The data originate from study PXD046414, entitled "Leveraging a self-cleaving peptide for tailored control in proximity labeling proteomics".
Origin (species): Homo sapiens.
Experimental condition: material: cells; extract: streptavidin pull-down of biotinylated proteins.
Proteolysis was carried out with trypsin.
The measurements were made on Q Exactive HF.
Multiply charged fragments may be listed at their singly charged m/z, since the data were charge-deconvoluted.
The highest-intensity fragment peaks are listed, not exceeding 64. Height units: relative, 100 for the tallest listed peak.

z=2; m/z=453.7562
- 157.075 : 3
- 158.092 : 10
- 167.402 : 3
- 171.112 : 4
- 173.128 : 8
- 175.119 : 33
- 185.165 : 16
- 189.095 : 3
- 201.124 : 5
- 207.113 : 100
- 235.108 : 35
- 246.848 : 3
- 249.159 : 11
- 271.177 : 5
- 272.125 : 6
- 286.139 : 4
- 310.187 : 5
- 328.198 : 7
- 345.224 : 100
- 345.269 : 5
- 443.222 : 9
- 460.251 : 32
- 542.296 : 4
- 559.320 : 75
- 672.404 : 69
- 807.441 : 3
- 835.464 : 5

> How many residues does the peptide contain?
It contains 8 residues.

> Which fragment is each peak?
y1 +R	175.119
y3 +GL	345.224
y4 +D	460.251
y5 +V	559.320
y6 +I	672.404
y7 +Y	835.464
b2 +AY	235.108
y1-NH3	158.092
y2-NH3	271.177
y3-NH3	328.198
y4-NH3	443.222
y5-NH3	542.296
a2	207.113
internal GL	171.112
internal VDG	272.125
internal DGL	286.139

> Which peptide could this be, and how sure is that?
1) AYIVDGLR (high, 99%)

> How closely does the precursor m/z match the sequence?
A theoretical m/z of 453.7558 puts the error at +0.9 ppm.

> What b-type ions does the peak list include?
b2.